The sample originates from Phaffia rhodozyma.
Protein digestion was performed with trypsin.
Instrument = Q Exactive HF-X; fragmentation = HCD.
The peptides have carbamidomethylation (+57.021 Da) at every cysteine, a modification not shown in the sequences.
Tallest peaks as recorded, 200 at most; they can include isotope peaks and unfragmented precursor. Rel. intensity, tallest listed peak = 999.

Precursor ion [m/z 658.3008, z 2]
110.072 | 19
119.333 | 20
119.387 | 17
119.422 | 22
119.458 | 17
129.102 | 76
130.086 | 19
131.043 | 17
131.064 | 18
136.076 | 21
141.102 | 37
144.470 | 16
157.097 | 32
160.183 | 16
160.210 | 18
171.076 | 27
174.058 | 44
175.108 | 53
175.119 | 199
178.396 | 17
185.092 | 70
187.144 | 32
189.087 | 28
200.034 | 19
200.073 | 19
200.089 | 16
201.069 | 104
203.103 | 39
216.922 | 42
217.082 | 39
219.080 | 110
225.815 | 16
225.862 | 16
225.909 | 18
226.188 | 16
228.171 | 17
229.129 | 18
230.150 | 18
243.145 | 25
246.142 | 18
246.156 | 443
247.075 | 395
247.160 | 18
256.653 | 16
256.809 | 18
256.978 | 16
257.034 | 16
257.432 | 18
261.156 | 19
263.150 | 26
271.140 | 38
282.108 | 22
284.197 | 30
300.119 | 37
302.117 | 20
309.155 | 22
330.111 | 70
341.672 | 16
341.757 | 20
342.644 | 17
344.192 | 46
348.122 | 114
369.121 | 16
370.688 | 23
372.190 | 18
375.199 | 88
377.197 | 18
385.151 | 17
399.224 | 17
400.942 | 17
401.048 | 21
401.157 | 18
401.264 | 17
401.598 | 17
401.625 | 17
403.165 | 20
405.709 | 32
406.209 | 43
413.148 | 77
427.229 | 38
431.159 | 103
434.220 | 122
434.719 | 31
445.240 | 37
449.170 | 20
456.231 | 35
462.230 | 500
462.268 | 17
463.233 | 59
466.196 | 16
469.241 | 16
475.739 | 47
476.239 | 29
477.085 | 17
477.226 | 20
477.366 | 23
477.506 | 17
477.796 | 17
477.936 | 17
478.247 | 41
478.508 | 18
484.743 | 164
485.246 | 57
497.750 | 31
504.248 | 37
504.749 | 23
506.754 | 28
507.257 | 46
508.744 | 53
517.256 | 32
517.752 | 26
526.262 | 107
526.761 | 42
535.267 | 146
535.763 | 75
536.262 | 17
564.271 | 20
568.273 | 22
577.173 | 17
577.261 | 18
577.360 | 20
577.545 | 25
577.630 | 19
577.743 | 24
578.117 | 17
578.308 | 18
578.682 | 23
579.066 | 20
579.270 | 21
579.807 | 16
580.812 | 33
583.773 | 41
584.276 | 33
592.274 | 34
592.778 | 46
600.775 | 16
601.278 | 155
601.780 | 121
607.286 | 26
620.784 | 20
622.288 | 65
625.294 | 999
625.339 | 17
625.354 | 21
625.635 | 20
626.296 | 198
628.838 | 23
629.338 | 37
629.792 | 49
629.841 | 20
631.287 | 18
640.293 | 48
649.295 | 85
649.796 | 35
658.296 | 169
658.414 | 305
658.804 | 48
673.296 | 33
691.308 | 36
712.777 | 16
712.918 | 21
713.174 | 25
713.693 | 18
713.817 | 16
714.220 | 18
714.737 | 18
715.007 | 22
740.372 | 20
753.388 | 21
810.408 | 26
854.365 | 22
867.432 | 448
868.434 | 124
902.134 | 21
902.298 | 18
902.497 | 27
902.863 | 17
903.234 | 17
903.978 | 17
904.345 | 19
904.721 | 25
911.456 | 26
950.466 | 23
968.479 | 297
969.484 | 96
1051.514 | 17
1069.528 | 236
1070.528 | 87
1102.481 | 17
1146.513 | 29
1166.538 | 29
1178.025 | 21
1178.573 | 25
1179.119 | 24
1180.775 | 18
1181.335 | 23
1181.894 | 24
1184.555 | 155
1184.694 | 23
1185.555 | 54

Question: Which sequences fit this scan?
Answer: MDTTK[+114.0429]YSEAR
Estimated confidence: secure, 99%

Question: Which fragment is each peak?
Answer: 136.076 [imm(Y)]; 175.108 [int. TT-CO]; 175.119 [y1]; 185.092 [int. TT-H2O]; 189.087 [int. DT-CO]; 203.103 [int. TT]; 217.082 [int. DT]; 219.080 [a2]; 229.129 [y2-NH3]; 246.156 [y2]; 247.075 [b2]; 247.160 [y2 M+1]; 330.111 [b3-H2O]; 344.192 [int. TK[+114.0429]]; 348.122 [b3]; 375.199 [y3]; 406.209 [int. K[+114.0429]Y]; 427.229 [int. TTK[+114.0429]-H2O]; 431.159 [b4-H2O]; 434.220 [y6 2+]; 434.719 [y6 2+ M+1]; 445.240 [int. TTK[+114.0429]]; 449.170 [b4]; 462.230 [y4]; 463.233 [y4 M+1]; 475.739 [y7-H2O 2+]; 476.239 [y7-H2O 2+ M+1]; 484.743 [y7 2+]; 485.246 [y7 2+ M+1]; 507.257 [int. TK[+114.0429]Y]; 526.262 [y8-H2O 2+]; 526.761 [y8-H2O 2+ M+1]; 535.267 [y8 2+]; 535.763 [y8 2+ M+1]; 536.262 [y8 2+ M+2]; 583.773 [y9-H2O 2+]; 584.276 [y9-H2O 2+ M+1]; 592.778 [y9 2+]; 607.286 [y5-H2O]; 625.294 [y5]; 649.295 [p-H2O 2+]; 649.796 [p-H2O 2+ M+1]; 658.296 [p 2+]; 658.804 [p 2+ M+1]; 673.296 [b5-H2O]; 691.308 [b5]; 854.365 [b6]; 867.432 [y6]; 868.434 [y6 M+1]; 950.466 [y7-H2O]; 968.479 [y7]; 969.484 [y7 M+1]; 1051.514 [y8-H2O]; 1069.528 [y8]; 1070.528 [y8 M+1]; 1166.538 [y9-H2O]; 1184.555 [y9]; 1185.555 [y9 M+1]

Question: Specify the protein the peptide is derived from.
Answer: Translation elongation factor 1a (A0A0F7SHI4), residues 212 to 221; it is shared, with other genes numbering 2.

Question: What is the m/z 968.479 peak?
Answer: m/z 968.479, ion y7, the last 7 residues (TKYSEAR), charge 1+.

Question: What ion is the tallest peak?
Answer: m/z 625.294 is y5: the last 5 residues (YSEAR), charge 1+.

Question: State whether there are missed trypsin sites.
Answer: Missed sites: 0.